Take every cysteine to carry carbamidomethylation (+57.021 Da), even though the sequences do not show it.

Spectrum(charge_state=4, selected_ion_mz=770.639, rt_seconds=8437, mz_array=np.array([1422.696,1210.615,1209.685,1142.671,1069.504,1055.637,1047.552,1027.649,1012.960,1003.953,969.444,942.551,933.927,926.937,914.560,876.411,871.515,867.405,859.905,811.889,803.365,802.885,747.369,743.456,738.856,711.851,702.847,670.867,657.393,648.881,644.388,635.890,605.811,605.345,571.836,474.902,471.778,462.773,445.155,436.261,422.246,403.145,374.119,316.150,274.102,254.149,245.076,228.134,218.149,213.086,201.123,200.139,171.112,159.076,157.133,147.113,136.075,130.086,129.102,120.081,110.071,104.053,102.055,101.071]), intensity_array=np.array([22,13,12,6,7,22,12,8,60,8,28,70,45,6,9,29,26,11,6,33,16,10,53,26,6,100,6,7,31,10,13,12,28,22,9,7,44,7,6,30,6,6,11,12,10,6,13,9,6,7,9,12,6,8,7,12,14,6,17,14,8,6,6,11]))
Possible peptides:
1) GFLRVAVQAISADEEAPDYGSGVRQSGTAK (confidence 0.99)
Formula: C132H211N39O46 | Intensity explained: 84% | Cleavages seen: 15 of 29 | Stretches of unproven order: G1-A6, P17-D18, G20-T28
Ions assigned: 101.071 = imm Q, 102.055 = imm E, 120.081 = imm F, 129.102 = y1-H2O, 130.086 = y1-NH3, 136.075 = imm Y, 147.113 = y1, 159.076 = int. SA, 171.112 = int. VA, 200.139 = y2-H2O, 201.123 = y2-NH3, 213.086 = int. PD, 218.149 = y2, 228.134 = int. VQ, 245.076 = int. DE, 274.102 = int. SAD, 374.119 = int. DEE, 403.145 = int. SADE, 436.261 = b8 2+, 445.155 = int. ADEE, 462.773 = b9-H2O 2+, 471.778 = b9 2+, 474.902 = y14 3+, 571.836 = b11 2+, 605.811 = y12 2+, 644.388 = b6, 702.847 = y14-H2O 2+, 711.851 = y14 2+, 738.856 = y15-NH3 2+, 743.456 = b7, 747.369 = y15 2+, 802.885 = y16-H2O 2+, 811.889 = y16 2+, 867.405 = y17-H2O 2+, 871.515 = b8, 876.411 = y17 2+, 914.560 = a9, 933.927 = y18 2+, 942.551 = b9, 969.444 = y19 2+, 1003.953 = y20-H2O 2+, 1012.960 = y20 2+, 1047.552 = y11, 1055.637 = b10, 1069.504 = y21 2+, 1142.671 = b11, 1210.615 = y12, 1422.696 = y14

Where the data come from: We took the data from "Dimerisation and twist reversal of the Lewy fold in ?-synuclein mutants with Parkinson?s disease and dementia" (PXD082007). Sample from Homo sapiens. Sample conditions: material: brain; extract: sarkosyl-insoluble fraction; method: label-free LC-MS/MS, Q Exactive Plus. The protein sample was treated with trypsin for digestion. Precursors were fragmented using HCD.